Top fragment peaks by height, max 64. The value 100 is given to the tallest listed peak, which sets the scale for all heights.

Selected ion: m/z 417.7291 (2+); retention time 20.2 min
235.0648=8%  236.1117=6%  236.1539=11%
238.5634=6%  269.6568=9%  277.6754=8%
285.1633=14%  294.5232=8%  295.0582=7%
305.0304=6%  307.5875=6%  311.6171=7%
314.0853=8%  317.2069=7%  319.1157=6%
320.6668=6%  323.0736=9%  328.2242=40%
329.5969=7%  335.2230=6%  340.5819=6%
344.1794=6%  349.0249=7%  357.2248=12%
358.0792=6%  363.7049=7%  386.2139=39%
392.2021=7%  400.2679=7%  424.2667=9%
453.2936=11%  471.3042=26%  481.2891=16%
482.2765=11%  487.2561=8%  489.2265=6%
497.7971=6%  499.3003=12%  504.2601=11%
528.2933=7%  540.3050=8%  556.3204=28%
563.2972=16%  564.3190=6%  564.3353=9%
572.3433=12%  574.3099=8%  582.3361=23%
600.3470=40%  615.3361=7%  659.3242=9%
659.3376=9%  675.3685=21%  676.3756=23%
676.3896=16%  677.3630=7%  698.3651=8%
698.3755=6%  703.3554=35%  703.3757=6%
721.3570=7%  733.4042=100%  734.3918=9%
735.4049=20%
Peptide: TGARLTCL (confidence 99%)
Modified residues: none
Elemental formula: C34H63N11O11S
Calculated mass: 833.4429 Da
Mass error: +0.9 ppm
Explained intensity: 39%
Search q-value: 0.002
Protein match: p21-activated protein kinase-interacting protein 1 (Pak1ip1, Q9DCE5)
Taxon: Mus musculus
Measured neutral mass: 833.444 Da
Fragment assignments: 676.3756 (y6) | 733.4042 (y7) | 386.2139 (b4) | 499.3003 (b5) | 600.3470 (b6) | 703.3554 (b7) | 481.2891 (b5-H2O) | 482.2765 (b5-NH3) | 582.3361 (b6-H2O) | 471.3042 (a5)

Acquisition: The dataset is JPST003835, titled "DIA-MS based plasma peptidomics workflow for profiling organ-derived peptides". Sampled organism(s): Mus musculus. Experimental condition: material: plasma; extract: endogenous peptide extract. No protease was added before measurement. Mass spectrometer: timsTOF HT.